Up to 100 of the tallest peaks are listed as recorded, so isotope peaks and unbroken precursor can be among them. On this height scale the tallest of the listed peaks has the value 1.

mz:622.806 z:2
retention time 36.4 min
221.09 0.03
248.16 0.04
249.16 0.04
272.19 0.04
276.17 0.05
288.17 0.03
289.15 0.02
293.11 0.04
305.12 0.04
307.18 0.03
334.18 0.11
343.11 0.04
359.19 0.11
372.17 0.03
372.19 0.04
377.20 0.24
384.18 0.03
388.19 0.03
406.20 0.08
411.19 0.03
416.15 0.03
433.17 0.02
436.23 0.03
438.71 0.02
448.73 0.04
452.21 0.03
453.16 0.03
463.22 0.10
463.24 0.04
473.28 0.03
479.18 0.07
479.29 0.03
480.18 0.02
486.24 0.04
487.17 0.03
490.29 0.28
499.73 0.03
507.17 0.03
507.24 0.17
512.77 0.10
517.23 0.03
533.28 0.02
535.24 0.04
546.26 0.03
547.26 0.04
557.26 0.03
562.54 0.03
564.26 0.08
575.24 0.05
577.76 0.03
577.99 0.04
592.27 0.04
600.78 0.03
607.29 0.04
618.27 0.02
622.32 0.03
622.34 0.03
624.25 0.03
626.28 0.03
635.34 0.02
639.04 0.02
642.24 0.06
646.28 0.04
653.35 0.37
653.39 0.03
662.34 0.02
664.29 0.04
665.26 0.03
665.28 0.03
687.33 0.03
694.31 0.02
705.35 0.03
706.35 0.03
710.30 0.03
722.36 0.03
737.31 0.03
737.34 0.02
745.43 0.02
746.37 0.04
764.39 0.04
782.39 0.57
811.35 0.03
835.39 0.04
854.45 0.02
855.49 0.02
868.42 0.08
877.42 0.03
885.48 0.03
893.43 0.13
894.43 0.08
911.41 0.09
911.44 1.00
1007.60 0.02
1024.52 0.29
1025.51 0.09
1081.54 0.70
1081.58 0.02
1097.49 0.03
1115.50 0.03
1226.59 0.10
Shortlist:
* YGIEEYLETK - 99%
PTMs: none
Formula: C57H85N11O20
Matched intensity: 65%
Bonds covered: 8 of 9
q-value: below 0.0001
From protein: GabD, succinate-semialdehyde dehydrogenase (gabD, Q57BN6)
Taxon: Brucella abortus
Precursor neutral mass: 1243.597 Da
Order not shown by the fragments: T9-K10
Peak assignments:
m/z 221.09: b2+
m/z 248.16: y2+
m/z 293.11: internal EY
m/z 334.18: b3+
m/z 359.19: y3-H2O+
m/z 377.20: y3+
m/z 388.19: internal EYL-H2O
m/z 406.20: internal EYL
m/z 463.22: b4+
m/z 490.29: y4+
m/z 507.24: internal YLET
m/z 512.77: y8++
m/z 535.24: internal IEEY
m/z 592.27: b5+
m/z 635.34: y5-H2O+
m/z 653.35: y5+
m/z 737.31: b6-H2O+
m/z 764.39: y6-H2O+
m/z 782.39: y6+
m/z 868.42: b7+
m/z 893.43: y7-H2O+
m/z 894.43: y7-H2O+ iso1
m/z 911.44: y7+
m/z 1024.52: y8+
m/z 1025.51: y8+ iso1
m/z 1081.54: y9+

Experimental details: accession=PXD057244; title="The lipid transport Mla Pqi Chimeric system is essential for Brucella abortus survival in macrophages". Material from Brucella abortus was analysed. Conditions of this sample: material: cell lysate; extract: Strep-tag affinity pull-down of MpcA (MagStrep XT beads). Peptides were generated by digestion with trypsin. The instrument was timsTOF Pro.